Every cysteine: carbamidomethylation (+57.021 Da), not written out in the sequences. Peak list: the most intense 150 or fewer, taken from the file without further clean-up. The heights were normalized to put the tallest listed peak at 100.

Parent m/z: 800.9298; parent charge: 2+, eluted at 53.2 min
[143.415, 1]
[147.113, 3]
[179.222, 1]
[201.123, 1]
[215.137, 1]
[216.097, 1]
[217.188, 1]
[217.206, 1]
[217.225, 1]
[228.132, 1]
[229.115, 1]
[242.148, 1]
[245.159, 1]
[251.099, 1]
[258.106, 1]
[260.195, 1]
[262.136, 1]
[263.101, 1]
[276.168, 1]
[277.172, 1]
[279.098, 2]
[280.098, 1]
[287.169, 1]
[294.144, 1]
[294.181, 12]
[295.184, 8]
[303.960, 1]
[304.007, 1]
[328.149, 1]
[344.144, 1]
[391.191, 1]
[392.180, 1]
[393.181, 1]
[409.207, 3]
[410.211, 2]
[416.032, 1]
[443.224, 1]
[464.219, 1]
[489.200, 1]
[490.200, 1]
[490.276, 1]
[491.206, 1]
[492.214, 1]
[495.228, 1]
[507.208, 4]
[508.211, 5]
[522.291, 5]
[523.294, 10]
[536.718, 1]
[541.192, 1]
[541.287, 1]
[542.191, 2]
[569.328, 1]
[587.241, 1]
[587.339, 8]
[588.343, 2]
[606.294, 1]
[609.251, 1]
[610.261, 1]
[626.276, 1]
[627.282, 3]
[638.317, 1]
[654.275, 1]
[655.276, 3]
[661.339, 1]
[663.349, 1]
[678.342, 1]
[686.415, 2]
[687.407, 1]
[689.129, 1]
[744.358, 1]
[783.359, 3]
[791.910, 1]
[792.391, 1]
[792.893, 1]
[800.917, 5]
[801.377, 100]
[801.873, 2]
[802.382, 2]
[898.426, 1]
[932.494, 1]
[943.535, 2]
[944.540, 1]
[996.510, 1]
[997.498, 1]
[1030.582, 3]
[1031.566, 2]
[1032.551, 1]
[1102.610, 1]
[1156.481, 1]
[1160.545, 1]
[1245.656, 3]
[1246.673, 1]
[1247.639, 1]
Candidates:
  GGLQSQSGTVVPTEIK (99%)
Calculated mass: 1599.8468 Da
Matched intensity: 12%
Bond coverage: 9 of 15
Protein match: Transcription factor 12 (TCF12, F1MV33)
Residues: 528-543
Species: Bos taurus
Explained peaks: 147.11 -> y1+, 228.13 -> b3+, 260.20 -> y2+, 328.15 -> internal PTE, 443.22 -> b5+, 569.33 -> y5-H2O+, 587.34 -> y5+, 588.34 -> y5+ M+1, 686.42 -> y6+, 791.91 -> parent-H2O++, 898.43 -> b10-NH3+, 943.54 -> y9+, 944.54 -> y9+ M+1, 996.51 -> b11-H2O+, 997.50 -> b11-NH3+, 1030.58 -> y10+, 1245.66 -> y12+

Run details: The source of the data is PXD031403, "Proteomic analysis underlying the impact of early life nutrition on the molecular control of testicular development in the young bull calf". The biological material was derived from Bos taurus. Experimental condition: material: testes parenchyma. enzyme=trypsin. The spectra come from Q Exactive, and fragmentation was by HCD.